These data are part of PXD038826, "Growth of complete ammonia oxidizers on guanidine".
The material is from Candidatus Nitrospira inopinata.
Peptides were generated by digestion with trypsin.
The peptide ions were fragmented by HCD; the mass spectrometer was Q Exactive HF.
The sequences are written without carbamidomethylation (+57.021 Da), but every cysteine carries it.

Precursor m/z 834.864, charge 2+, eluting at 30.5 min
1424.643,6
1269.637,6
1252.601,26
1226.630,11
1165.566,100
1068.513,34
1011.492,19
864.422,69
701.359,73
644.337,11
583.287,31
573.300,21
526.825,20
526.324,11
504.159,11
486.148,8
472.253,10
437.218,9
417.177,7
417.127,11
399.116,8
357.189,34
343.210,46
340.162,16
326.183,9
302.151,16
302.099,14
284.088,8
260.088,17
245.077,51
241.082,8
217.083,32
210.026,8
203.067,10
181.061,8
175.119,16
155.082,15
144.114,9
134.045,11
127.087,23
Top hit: DEGDSPGFYGATEPAR 0.99
Theoretical neutral mass: 1667.7063 Da
Intensity explained: 82%
Protein: Putative Vitamin B12 transporter BtuB (NITINOP_2550, A0A0S4L0I7)
Position in protein: 380-395
Taxon: Candidatus Nitrospira
Interpreted peaks:
175.119 → y1
343.210 → y3
472.253 → y4
573.300 → y5
644.337 → y6
701.359 → y7
864.422 → y8
1011.492 → y9
1068.513 → y10
1165.566 → y11
583.287 → y11^2
1252.601 → y12
1424.643 → y14
245.077 → b2
302.099 → b3
417.127 → b4
504.159 → b5
326.183 → y3-NH3
284.088 → b3-H2O
399.116 → b4-H2O
486.148 → b5-H2O
217.083 → a2
127.087 → int PG-CO
155.082 → int PG
203.067 → int DS
260.088 → int GDS
302.151 → int PGF